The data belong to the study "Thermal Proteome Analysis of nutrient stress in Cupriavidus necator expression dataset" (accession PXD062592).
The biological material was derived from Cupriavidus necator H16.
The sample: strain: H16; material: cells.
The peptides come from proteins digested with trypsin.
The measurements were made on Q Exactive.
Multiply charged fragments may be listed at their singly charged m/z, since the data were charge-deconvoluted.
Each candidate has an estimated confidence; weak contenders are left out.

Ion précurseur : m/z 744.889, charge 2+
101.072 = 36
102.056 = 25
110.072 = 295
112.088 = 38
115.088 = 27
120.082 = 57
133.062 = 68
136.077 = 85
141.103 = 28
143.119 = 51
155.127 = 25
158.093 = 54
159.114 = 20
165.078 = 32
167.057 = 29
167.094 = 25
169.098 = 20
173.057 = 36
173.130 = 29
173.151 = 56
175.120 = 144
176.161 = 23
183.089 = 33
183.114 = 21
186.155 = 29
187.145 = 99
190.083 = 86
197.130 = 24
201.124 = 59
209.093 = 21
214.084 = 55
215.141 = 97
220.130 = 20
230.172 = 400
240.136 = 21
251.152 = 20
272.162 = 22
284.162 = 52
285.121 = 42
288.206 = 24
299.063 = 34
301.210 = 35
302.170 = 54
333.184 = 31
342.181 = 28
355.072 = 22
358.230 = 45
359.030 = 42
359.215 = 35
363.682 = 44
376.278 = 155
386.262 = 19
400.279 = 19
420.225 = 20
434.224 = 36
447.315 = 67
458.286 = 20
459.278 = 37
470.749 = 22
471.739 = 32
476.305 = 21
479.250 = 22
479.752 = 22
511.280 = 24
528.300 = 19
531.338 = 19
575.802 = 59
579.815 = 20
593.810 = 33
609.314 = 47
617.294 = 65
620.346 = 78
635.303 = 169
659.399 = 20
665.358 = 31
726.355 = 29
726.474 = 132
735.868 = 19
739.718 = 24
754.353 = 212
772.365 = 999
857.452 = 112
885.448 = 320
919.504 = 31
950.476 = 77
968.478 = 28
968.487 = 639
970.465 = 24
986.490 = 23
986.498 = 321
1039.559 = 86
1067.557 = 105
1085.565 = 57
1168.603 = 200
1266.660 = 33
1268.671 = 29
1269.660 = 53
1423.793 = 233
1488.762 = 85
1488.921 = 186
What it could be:
- (tmt)-QTC(cam)H(ox)ITVTLGN [possible, 50%]
Observed mass: 1487.763 Da
Marked peaks:
immonium Q	101.07
immonium H	110.07
y1	133.06
y2-NH3	173.06
y2	190.08
cleaved tag	230.17
internal TLG	272.16
internal TVT-H2O	284.16
internal TVT	302.17
b1	358.23
b5-H2O^2	434.22
b2	459.28
b8^2	593.81
b4-H2O	754.35
b4	772.37
a5	857.45
b5	885.45
b6-H2O	968.48
b6	986.49
b7-H2O	1067.56
b7	1085.57
b8-H2O	1168.60